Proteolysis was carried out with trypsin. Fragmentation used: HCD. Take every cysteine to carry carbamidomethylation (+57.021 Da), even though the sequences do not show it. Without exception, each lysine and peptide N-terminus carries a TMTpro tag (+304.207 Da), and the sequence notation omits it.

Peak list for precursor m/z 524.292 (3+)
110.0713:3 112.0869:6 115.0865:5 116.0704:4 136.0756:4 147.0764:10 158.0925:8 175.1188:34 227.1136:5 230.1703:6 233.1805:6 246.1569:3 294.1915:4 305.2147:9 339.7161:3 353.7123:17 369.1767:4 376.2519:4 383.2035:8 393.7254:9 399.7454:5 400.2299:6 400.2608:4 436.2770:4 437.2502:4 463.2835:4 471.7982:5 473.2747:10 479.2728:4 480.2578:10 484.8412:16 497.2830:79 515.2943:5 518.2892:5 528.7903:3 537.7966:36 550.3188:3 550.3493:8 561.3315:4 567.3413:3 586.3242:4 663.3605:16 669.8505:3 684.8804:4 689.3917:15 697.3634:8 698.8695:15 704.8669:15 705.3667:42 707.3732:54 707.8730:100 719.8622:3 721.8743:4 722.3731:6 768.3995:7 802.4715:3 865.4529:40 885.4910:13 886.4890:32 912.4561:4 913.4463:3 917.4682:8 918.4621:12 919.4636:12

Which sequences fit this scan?
1. SASRPAAEPPGAR (99%)

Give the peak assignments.
112.0869 imm R-NH3, 158.0925 y1-NH3, 175.1188 y1, 246.1569 y2, 305.2147 intact tag, 353.7123 b4(2+), 369.1767 int. PAAE, 383.2035 y4-NH3, 393.7254 b5-NH3(2+), 400.2299 y4, 463.2835 b2, 473.2747 b7(2+), 480.2578 y5-NH3, 497.2830 y5, 518.2892 parent-H2O(3+), 528.7903 b8-H2O(2+), 537.7966 b8(2+), 550.3188 b3, 586.3242 b9(2+), 663.3605 b11(2+), 689.3917 b4-NH3, 697.3634 y7, 768.3995 y8, 865.4529 y9

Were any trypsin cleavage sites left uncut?
There are none.

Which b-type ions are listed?
b2, b3, b4, b7, b8, b9 and b11.

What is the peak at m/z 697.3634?
The peak at m/z 697.3634 is y7: the last 7 residues (AEPPGAR), charge 1+.